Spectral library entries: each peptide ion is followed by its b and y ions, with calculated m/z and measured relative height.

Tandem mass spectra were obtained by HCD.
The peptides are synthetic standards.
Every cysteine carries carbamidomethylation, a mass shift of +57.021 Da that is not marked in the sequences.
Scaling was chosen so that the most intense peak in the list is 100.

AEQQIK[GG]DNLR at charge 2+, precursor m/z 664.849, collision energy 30
175.1190 14 y1
201.0870 26 b2
288.2030 6 y2
329.1456 23 b3
402.2459 22 y3
436.7511 8 y6²⁺
457.2041 25 b4
517.2729 48 y4
564.8096 9 y8²⁺
570.2882 10 b5
629.3309 4 y9²⁺
759.4108 100 y5
812.4261 4 b6
872.4948 73 y6
1000.5534 50 y7
1128.6119 15 y8

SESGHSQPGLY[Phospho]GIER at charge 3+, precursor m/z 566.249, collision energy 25
175.1190 4 y1
217.0819 16 b2
304.1616 2 y2
357.1461 2 b7²⁺
359.1520 2 y5²⁺
415.6940 12 y6²⁺
434.1832 17 b9²⁺
474.2671 12 y4
490.7253 7 b10²⁺
492.7311 100 y8²⁺
668.8059 3 y11²⁺
697.3167 4 y12²⁺
713.2849 25 b7
717.2968 40 y5
740.8326 57 y13²⁺
830.3808 14 y6
867.3591 14 b9
887.4023 8 y7
980.4432 3 b10
984.4550 17 y8

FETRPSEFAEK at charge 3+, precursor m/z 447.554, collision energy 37
147.1128 100 y1
276.1554 31 y2
277.1183 16 b2
347.1925 28 y3
359.6796 2 b6²⁺
404.1978 7 y7²⁺
424.2009 4 b7²⁺
482.2484 2 y8²⁺
494.2609 19 y4
532.7722 38 y9²⁺
534.2671 2 b4
597.2935 26 y10²⁺
623.3035 3 y5
710.3356 6 y6
718.3519 39 b6
807.3883 21 y7
847.3945 52 b7
994.4629 4 b8
1065.5000 6 b9

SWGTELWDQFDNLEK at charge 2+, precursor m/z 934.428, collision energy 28
147.1128 10 y1
274.1186 43 b2
276.1554 10 y2
331.1401 10 b3
389.2395 7 y3
432.1878 8 b4
503.2824 16 y4
561.2303 9 b5
618.3093 18 y5
654.3170 3 y10²⁺
674.3144 11 b6
765.3777 20 y6
769.3621 3 y12²⁺
797.8728 5 y13²⁺
860.3937 7 b7
890.9125 6 y14²⁺
893.4363 24 y7
975.4207 3 b8
1008.4633 74 y8
1103.4792 2 b9
1194.5426 100 y9
1250.5476 2 b10
1307.6266 49 y10
1436.6692 25 y11
1537.7169 9 y12
1594.7384 40 y13
1721.7441 2 b14

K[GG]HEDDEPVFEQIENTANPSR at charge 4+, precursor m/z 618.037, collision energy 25
175.1190 4 y1
180.1055 11 y3²⁺
237.1270 7 y4²⁺
262.1510 4 y2
323.1694 4 y6²⁺
359.2037 59 y3
370.1539 8 b5²⁺
380.2041 6 b2
434.6752 34 b6²⁺
444.7121 7 y8²⁺
447.5300 6 b10³⁺
473.2467 100 y4
483.2016 97 b7²⁺
501.2542 3 y9²⁺
527.9108 2 b12³⁺
532.7358 71 b8²⁺
544.2838 71 y5
570.9250 2 b13³⁺
606.2700 45 b9²⁺
642.6219 6 b15³⁺
645.3315 29 y6
670.7913 41 b10²⁺
703.3389 11 y12²⁺
734.8206 81 b11²⁺
739.3005 12 b5
752.8732 5 y13²⁺
759.3744 76 y7
791.3626 39 b12²⁺
801.3995 14 y14²⁺
855.8839 19 b13²⁺
868.3431 80 b6
888.4170 40 y8
912.9054 10 b14²⁺
963.4292 13 b15²⁺
998.9478 4 b16²⁺
1001.5010 10 y9
1064.4644 38 b8
1129.5596 4 y10
1211.5327 7 b9
1340.5753 4 b10

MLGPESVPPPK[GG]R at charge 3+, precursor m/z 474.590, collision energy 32
175.1190 9 y1
245.1318 5 b2
257.6584 4 y3²⁺
302.1533 2 b3
306.1848 37 y4²⁺
354.7112 68 y5²⁺
399.2061 1 b4
417.2568 3 y2
514.3096 38 y3
528.2487 4 b5
611.3624 64 y4
615.2807 8 b6
708.4152 100 y5
714.3491 4 b7
894.5156 1 y7